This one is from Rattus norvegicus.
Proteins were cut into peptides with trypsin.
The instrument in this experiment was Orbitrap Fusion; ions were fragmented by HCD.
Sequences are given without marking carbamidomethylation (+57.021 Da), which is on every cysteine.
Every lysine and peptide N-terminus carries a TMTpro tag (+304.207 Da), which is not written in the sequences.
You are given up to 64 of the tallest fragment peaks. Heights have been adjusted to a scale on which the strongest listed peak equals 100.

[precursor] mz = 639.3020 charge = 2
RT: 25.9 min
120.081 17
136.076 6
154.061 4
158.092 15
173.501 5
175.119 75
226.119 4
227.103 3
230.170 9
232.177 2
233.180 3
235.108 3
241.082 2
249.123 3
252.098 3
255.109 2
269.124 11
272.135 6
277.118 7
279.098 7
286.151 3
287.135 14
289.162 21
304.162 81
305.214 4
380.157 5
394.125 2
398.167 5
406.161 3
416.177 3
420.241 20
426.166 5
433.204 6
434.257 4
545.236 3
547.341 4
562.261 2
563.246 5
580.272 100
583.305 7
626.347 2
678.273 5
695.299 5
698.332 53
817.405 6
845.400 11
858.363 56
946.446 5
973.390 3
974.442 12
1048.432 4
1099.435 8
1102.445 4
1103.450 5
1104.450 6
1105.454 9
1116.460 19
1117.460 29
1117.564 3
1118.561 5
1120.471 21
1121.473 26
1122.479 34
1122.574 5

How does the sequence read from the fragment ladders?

With a charge of 2+, the precursor at m/z 639.3020 amounts to 1276.589 Da as a neutral molecule.

y ladder from the C-terminus, baseline water + proton = 19.018:
y1 175.119: +156.101 = R
y2 304.162: +129.043 = E
y3 433.204: +129.042 = E
y4 580.272: +147.068 = F
y5 695.299: +115.027 = D
y6 858.363: +163.064 = Y
Gap between the last y ion and the whole peptide (MH+): 419.23 = D with the terminal +304.21

b series, read from the N-terminus, beginning at a proton (1.007):
b1 420.241: +419.234 = D with the terminal +304.21
b2 583.305: +163.064 = Y
b3 698.332: +115.027 = D
b4 845.400: +147.068 = F
b5 974.442: +129.042 = E
Step from the last b ion to MH+ less water: 285.14 = a gap that may be E + R, or V + W (this step gives no order)

The matched peptide reads DYDFEER and has a calculated mass of 1276.590 Da.

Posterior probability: 0.99
Fragment matches:
175.119  y1
304.162  y2
433.204  y3
580.272  y4
695.299  y5
858.363  y6
420.241  b1
583.305  b2
698.332  b3
845.400  b4
974.442  b5
158.092  y1-17
286.151  y2-18
287.135  y2-17
416.177  y3-17
562.261  y4-18
563.246  y4-17
678.273  y5-17
817.405  a4
946.446  a5
249.123  int. FE-28
277.118  int. FE
279.098  int. YD
406.161  int. FEE
426.166  int. YDF
120.081  imm F
136.076  imm Y
305.214  cleaved tag